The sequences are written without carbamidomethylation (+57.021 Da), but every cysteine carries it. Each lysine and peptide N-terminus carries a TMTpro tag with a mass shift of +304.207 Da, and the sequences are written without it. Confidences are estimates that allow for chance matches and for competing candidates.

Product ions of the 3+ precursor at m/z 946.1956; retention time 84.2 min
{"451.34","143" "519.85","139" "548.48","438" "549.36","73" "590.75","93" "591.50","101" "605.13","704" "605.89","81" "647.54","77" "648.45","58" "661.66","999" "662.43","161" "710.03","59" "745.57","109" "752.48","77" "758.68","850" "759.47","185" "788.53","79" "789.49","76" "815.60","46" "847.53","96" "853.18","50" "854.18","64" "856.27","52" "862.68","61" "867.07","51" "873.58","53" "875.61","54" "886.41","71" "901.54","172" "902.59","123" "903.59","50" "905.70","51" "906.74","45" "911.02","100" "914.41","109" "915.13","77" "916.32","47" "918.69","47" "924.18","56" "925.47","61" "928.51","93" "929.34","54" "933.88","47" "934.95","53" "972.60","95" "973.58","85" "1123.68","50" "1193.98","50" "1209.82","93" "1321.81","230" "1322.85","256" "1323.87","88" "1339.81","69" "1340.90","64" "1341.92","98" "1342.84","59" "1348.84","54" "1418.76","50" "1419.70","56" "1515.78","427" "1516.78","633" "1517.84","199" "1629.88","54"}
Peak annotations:
  972.60 y8+
  1515.78 y13+
  788.53 b4+
  901.54 b5+
  451.34 b5++
  519.85 b6++
  548.48 b7++
  605.13 b8++
  1321.81 b9+
  875.61 b13++
  924.18 b14-H2O++
  1322.85 b21-H2O++
  873.58 a5+
  661.66 y11++ or b9++
  758.68 b11++ or y13++
  902.59 b5+ M+1
Putative IDs: {"QQLNIHGLLPPSFN[Deamidated]SQEIQVLR": "35%", "QQLNIHGLLPPSFNSQ[Deamidated]EIQVLR": "35%", "QQLNIHGLLPPSFNSQEIQ[Deamidated]VLR": "10%"}
The site of the modification is ambiguous.
Protein match: NADP-dependent malic enzyme (ME1, P48163) | Organism: Homo sapiens | Precursor neutral mass: 2835.565 Da

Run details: This sample is of Homo sapiens origin. Sample details: material: retina (macular punch inferior to fovea); mixed in multiplex: post-mortem interval 12 h and 18 h, 7 donors; fraction: high pH fraction 30% acetonitrile. Proteins were proteolysed with trypsin. Fragmentation: CID; instrument: Orbitrap Eclipse. Fragment m/z values are accurate only to about 0.5.